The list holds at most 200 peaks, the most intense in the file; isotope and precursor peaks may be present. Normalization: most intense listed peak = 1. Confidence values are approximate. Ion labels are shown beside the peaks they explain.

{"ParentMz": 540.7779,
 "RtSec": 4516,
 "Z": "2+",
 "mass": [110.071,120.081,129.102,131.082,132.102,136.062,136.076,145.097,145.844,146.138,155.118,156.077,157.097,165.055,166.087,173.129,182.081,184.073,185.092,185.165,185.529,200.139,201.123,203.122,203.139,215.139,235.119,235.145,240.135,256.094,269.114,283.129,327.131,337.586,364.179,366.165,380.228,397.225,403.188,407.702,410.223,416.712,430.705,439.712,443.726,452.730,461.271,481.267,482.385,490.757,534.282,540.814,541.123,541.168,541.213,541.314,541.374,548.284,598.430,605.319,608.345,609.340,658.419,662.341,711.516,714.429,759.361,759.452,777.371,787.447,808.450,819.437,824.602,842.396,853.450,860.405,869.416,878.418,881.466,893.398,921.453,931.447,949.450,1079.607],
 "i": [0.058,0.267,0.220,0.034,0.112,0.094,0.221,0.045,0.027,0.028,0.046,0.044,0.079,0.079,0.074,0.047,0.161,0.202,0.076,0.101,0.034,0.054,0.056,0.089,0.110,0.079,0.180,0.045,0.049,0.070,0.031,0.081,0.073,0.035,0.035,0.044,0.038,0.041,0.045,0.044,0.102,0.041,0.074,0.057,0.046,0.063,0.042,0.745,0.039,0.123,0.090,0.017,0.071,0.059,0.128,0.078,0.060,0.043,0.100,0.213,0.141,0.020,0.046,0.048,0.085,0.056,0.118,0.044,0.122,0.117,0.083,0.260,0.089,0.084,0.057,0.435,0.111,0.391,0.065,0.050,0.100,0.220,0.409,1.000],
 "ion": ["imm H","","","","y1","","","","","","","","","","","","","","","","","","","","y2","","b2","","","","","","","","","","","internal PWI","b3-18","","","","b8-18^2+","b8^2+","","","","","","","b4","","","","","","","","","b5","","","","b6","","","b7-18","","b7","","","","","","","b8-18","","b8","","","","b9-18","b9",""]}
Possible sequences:
  HPWIAGDTAL [firm, 99%]
Modifications: none
Calculated mass: 1079.5400 Da
Precursor mass error: +1.2 ppm
Intensity explained: 28%
Observed mass: 1079.541 Da
Stretches of unproven order: H1-P2, W3-I4

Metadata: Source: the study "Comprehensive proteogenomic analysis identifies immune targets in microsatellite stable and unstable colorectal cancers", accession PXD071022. The sample derives from Homo sapiens. Recorded for this sample: material: primary tumor tissue (colon); clinical group: colorectal adenocarcinoma; extract: HLA class I peptides (W6/32 immunoprecipitation). No enzymatic digestion preceded the measurement of these peptides. The mass spectrometer was Orbitrap Ascend.